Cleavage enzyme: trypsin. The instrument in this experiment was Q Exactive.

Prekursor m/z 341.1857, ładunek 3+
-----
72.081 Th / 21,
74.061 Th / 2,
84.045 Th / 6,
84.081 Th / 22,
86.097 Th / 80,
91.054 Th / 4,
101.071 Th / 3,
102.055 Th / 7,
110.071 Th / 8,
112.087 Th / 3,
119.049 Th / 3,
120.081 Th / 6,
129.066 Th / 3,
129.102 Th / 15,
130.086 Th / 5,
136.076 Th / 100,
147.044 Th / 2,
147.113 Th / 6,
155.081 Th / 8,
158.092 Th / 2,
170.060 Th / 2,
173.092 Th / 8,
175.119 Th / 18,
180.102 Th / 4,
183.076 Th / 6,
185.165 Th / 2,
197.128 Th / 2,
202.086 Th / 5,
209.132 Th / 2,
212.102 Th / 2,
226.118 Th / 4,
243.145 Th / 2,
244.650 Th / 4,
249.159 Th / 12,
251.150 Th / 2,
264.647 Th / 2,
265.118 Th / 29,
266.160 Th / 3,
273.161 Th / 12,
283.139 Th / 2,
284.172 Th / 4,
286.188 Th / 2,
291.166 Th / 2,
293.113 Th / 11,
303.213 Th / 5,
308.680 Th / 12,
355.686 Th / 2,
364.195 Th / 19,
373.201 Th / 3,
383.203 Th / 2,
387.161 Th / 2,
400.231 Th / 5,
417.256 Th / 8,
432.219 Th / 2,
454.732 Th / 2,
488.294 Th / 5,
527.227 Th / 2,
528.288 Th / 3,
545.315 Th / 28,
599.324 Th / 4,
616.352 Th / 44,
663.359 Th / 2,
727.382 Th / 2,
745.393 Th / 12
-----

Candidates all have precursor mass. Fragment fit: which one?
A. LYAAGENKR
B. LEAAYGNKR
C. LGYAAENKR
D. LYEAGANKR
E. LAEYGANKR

Chosen: D (LYEAGANKR). Counting the matched b and y ions gives 7 for A, 5 for B, 5 for C, 13 for D and 9 for E.

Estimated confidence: confident
Peak labels: 84.045 -> E-H2O immonium, 84.081 -> K-NH3 immonium, 86.097 -> L/I immonium, 101.071 -> internal AG-CO, 102.055 -> E immonium, 112.087 -> R-NH3 immonium, 129.066 -> internal AG, 136.076 -> Y immonium, 158.092 -> y1-NH3+, 175.119 -> y1+, 209.132 -> y3++, 243.145 -> internal NK, 244.650 -> y4++, 249.159 -> a2+, 264.647 -> y5-NH3++, 265.118 -> internal YE-CO, 273.161 -> y5++, 286.188 -> y2-NH3+, 293.113 -> internal YE, 303.213 -> y2+, 308.680 -> y6++, 364.195 -> y7-H2O++, 373.201 -> y7++, 400.231 -> y3-NH3+, 417.256 -> y3+, 454.732 -> y8++, 488.294 -> y4+, 528.288 -> y5-NH3+, 545.315 -> y5+, 599.324 -> y6-NH3+, 616.352 -> y6+, 727.382 -> y7-H2O+, 745.393 -> y7+